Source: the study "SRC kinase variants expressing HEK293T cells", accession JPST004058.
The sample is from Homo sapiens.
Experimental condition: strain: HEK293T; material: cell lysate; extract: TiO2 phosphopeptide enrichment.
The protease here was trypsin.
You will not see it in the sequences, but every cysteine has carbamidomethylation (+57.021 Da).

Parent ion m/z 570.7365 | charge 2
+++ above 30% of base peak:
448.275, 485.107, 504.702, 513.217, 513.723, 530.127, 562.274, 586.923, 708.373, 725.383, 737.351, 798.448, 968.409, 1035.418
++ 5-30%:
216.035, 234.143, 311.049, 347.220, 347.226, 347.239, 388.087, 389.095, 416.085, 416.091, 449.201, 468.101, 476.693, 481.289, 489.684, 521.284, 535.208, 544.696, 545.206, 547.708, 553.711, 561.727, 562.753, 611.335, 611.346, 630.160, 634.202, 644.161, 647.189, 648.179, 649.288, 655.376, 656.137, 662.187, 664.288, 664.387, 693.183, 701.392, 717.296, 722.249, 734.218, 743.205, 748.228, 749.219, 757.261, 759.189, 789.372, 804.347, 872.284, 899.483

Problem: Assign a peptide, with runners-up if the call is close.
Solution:
* DGY[Phospho]NYTLSK (confidence 99%)

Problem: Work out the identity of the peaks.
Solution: y2 +SK (234.143) | y3 +L (347.226) | y4 +T (448.275) | y5 +Y (611.335) | y6 +N (725.383) | y7 +Y[Phospho] (968.409) | y8++ +G (513.217) | b3 +DGY[Phospho] (416.085) | b4 +N (530.127) | b5 +Y (693.183) | y8-NH3++ (504.702) | a3 (388.087) | precursor-H2O++ (561.727)

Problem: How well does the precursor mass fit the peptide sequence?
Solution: The calculated m/z is 570.7341, so the error is +4.2 ppm.

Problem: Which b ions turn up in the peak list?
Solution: b3, b4 and b5.

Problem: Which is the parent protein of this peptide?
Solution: Protein S100-A11 (S100A11, P31949), residues 28 to 36.

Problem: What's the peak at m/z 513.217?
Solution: The annotation at m/z 513.217 is y8++, which stands for the last 8 residues (GYNYTLSK), charge 2+.